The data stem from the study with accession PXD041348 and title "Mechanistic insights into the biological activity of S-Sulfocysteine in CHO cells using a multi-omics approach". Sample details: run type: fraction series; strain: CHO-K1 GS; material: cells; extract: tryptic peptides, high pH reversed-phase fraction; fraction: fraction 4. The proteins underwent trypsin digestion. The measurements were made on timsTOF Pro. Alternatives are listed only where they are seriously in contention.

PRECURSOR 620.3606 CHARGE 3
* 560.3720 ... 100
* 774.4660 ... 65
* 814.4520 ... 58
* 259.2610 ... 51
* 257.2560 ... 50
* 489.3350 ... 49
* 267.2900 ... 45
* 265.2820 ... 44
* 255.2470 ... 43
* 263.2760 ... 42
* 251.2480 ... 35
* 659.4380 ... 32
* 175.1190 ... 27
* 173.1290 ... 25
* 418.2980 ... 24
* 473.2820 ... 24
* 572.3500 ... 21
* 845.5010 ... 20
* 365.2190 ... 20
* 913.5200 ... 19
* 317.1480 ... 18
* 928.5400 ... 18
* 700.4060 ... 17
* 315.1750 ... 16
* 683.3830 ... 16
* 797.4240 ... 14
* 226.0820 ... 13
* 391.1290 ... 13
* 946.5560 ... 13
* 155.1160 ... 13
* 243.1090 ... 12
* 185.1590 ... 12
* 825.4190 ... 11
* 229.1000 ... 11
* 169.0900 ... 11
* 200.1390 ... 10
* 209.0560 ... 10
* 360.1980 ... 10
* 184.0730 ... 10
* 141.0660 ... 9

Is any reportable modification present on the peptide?
Yes, modified as follows: a TMTpro tag on the N-terminus.

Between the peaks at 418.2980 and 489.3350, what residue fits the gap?
For a gap of 71.0370, the match is alanine (A), with residue mass 71.0371.

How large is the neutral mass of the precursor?
(m/z − 1.00728) × 3 = 1858.060 Da.

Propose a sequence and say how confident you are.
1) (+304.21)-LAAVDATVNQVLANR	99%

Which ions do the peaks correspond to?
560.3720 -> b3 | 774.4660 -> b5 | 814.4520 -> y7 | 489.3350 -> b2 | 659.4380 -> b4 | 175.1190 -> y1 | 418.2980 -> b1 | 473.2820 -> y4 | 572.3500 -> y5 | 845.5010 -> b6 | 913.5200 -> y8 | 928.5400 -> b7-H2O | 700.4060 -> y6 | 683.3830 -> y6-NH3 | 797.4240 -> y7-NH3 | 946.5560 -> b7 | 243.1090 -> internal NQ | 360.1980 -> y3

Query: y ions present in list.
y1, y3, y4, y5, y6, y7 and y8.

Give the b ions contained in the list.
b1, b2, b3, b4, b5, b6 and b7.

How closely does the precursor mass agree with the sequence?
The error is +0.1 ppm relative to the theoretical m/z of 620.3605.